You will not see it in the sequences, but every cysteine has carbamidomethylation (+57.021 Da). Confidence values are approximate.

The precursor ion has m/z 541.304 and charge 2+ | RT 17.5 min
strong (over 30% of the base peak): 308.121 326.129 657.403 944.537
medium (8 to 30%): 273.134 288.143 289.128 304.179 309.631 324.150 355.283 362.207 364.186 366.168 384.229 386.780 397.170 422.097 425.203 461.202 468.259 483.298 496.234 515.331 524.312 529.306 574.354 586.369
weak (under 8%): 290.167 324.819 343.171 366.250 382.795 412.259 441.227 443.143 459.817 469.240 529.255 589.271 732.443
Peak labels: [(515.331, "y5"), (586.369, "y6"), (657.403, "y7"), (944.537, "y10"), (326.129, "b3"), (496.234, "b5"), (308.121, "b3-H2O")]
Putative IDs:
1) HGMVAAGALVR (prob. 99%)
PTMs: none
Matched intensity: 49%
Backbone bonds with an ion: 5 of 10
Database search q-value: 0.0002
Measured neutral mass: 1080.593 Da
Order taken from the database: G2-M3, G7-R11

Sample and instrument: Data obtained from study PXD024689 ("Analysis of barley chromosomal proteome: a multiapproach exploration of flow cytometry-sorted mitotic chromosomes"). Origin (species): Hordeum vulgare. Experimental condition: strain: Morex. Digestion was done with trypsin. Instrument used: maXis.